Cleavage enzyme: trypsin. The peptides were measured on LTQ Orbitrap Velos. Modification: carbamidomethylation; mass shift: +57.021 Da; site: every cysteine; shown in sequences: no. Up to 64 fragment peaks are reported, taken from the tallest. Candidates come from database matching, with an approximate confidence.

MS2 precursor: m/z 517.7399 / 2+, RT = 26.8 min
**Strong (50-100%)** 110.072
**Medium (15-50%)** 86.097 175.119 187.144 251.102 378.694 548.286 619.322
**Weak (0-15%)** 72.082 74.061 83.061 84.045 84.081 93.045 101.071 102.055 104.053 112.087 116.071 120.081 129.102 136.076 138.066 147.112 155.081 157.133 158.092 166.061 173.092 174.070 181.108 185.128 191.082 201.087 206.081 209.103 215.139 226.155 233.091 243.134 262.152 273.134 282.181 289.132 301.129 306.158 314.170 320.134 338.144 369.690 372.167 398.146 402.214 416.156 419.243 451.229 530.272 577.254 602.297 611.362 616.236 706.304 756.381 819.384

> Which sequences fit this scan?
DYHAELMR, very high, 99%

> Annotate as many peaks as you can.
175.119 (y1), 306.158 (y2), 419.243 (y3), 548.286 (y4), 619.322 (y5), 756.381 (y6), 378.694 (y6²⁺), 416.156 (b3), 616.236 (b5), 158.092 (y1-NH3), 289.132 (y2-NH3), 402.214 (y3-NH3), 530.272 (y4-H2O), 602.297 (y5-NH3), 369.690 (y6-H2O²⁺), 398.146 (b3-H2O), 251.102 (a2), 173.092 (int(AE-CO)), 181.108 (int(HA-CO)), 201.087 (int(AE)), 209.103 (int(HA)), 215.139 (int(EL-CO)), 243.134 (int(EL)), 273.134 (int(YH-CO)), 301.129 (int(YH)), 314.170 (int(AEL)), 320.134 (int(HAE-H2O)), 338.144 (int(HAE)), 372.167 (int(YHA)), 451.229 (int(HAEL)), 84.045 (E-H2O immonium), 86.097 (L/I immonium), 102.055 (E immonium), 104.053 (M immonium), 110.072 (H immonium), 112.087 (R-NH3 immonium), 136.076 (Y immonium)

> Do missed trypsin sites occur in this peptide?
No missed cleavages.